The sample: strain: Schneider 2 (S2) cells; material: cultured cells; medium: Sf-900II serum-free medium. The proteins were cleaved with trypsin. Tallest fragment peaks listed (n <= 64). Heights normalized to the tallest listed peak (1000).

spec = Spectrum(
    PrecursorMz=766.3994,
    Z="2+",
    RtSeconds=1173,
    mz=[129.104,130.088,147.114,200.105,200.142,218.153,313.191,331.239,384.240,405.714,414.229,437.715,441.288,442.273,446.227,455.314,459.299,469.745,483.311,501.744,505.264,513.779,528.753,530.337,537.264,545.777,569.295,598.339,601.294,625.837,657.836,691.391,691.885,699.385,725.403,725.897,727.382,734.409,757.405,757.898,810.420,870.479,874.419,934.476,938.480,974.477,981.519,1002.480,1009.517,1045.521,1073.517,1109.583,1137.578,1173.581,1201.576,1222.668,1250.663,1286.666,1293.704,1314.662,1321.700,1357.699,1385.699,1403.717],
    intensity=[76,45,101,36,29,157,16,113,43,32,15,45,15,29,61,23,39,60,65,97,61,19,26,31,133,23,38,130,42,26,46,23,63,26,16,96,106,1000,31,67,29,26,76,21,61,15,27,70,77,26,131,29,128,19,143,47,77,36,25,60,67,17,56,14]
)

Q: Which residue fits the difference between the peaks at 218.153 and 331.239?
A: The spacing of 113.086 matches leucine or isoleucine (L/I), whose residue mass is 113.084.

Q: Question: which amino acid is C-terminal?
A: Lysine, symbol K.

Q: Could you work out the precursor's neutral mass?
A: The value is 1530.784 Da, the product of (m/z − 1.00728) and 2.

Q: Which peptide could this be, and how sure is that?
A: RVQVDEM[Oxidation]QAQLAK (prob. 99%)

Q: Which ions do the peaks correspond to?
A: 129.104 -> y1-H2O, 130.088 -> y1-NH3, 147.114 -> y1, 200.105 -> internal QA, 200.142 -> y2-H2O, 218.153 -> y2, 313.191 -> internal AQL, 331.239 -> y3, 384.240 -> b3, 437.715 -> b7 2+, 441.288 -> y4-H2O, 442.273 -> y4-NH3, 455.314 -> a4, 459.299 -> y4, 483.311 -> b4, 501.744 -> b8 2+, 528.753 -> b9-NH3 2+, 530.337 -> y5, 537.264 -> b9 2+, 598.339 -> b5, 601.294 -> b10 2+, 657.836 -> b11 2+, 699.385 -> a6, 727.382 -> b6, 734.409 -> p-CH4SO 2+, 757.405 -> p-H2O 2+, 757.898 -> p-NH3 2+, 810.420 -> b7-CH4SO, 870.479 -> y8-CH4SO, 874.419 -> b7, 934.476 -> y8, 938.480 -> b8-CH4SO, 1002.480 -> b8, 1009.517 -> b9-CH4SO, 1045.521 -> a9, 1073.517 -> b9, 1137.578 -> b10-CH4SO, 1173.581 -> a10, 1201.576 -> b10, 1250.663 -> b11-CH4SO, 1286.666 -> a11, 1314.662 -> b11, 1321.700 -> b12-CH4SO, 1357.699 -> y12-H2O, 1385.699 -> b12

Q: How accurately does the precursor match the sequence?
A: Using the theoretical m/z of 766.3985, one obtains an error of +1.2 ppm.

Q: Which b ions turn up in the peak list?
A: b3, b4, b5, b6, b7, b8, b9, b10, b11 and b12.

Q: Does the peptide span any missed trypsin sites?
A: Yes, 1; the enzyme did not cut after R1.

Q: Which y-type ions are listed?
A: y1, y2, y3, y4, y5 and y8.